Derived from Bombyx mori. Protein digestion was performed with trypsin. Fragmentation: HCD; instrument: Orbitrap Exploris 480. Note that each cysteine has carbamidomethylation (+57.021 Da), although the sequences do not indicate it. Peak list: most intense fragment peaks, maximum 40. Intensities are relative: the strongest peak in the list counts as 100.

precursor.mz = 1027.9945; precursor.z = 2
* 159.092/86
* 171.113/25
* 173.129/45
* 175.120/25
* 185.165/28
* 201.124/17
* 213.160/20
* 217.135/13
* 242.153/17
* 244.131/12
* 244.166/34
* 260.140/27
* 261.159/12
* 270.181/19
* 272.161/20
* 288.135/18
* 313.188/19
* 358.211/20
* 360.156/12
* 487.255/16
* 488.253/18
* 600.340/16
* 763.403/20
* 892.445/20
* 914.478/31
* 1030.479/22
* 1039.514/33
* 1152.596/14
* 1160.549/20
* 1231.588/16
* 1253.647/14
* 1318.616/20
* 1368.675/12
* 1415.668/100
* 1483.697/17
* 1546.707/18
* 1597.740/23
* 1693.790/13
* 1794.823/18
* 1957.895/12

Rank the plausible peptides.
GITWNDDTLFEYLENPK
Conf.: 99%
Alternative assignments: none found

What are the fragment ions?
- y2, 244.166
- y3, 358.211
- y4, 487.255
- y5, 600.340
- y6, 763.403
- y7, 892.445
- y8, 1039.514
- y9, 1152.596
- y10, 1253.647
- y11, 1368.675
- y12, 1483.697
- y13, 1597.740
- b2, 171.113
- b3, 272.161
- Imm-W, 159.092
Probably co-isolated: VLGAAPMPFDKYTFMPSAMDFYQTSLR/3 at m/z 1028.83, with y1 175.120, b2 213.160, b3 270.181, y7 914.478, y9 1160.549, y10 1231.588, y11 1318.616, y12 1415.668, y13 1546.707, y14 1693.790, y15 1794.823, y16 1957.895